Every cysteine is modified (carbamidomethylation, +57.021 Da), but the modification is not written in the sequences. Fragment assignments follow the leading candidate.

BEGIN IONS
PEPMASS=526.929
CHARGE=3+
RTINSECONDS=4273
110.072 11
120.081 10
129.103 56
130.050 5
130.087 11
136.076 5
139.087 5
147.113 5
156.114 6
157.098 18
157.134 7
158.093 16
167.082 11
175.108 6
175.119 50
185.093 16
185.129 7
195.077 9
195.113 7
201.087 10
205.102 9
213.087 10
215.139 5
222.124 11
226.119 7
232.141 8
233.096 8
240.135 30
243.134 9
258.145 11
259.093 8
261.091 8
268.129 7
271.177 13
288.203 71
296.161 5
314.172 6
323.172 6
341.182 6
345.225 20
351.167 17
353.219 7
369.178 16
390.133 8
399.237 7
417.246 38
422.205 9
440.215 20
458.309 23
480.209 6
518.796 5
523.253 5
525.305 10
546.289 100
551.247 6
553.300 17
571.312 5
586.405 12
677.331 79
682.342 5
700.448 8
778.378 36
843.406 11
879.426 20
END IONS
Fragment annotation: y4 = 546.289 | y5 = 677.331 | y2 = 288.203 | y1 = 175.119 | y3 = 417.246 | y6 = 778.378 | b2-H2O = 240.135 | y7 = 879.426 | y7++ = 440.215 | b5-H2O = 553.300 | b3-H2O++ = 185.093 | b3-H2O = 369.178 | y1-NH3 = 158.093 | y2-NH3 = 271.177 | b2 = 258.145 | internal-EA = 201.087 | internal-LE = 243.134 | internal-TM-CO = 205.102 | internal-MEE = 390.133 | internal-EE = 259.093 | internal-TM = 233.096 | internal-ME = 261.091 | internal-AL-CO = 157.134 | internal-AL = 185.129 | y3-H2O = 399.237 | internal-EAL = 314.172 | internal-LE-CO = 215.139 | b6-H2O = 682.342 | b5 = 571.312 | internal-EAL-H2O = 296.161
Best hit: EKEALETTMEELR
Reliability: high
PTMs: none
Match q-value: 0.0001
Organism: Mus musculus
Observed mass: 1577.765 Da

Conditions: Sample from Mus musculus. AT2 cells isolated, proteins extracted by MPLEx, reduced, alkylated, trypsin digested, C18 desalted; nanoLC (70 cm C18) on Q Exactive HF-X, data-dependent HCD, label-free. Enzymatic digestion was performed using trypsin. Ion dissociation was performed by HCD.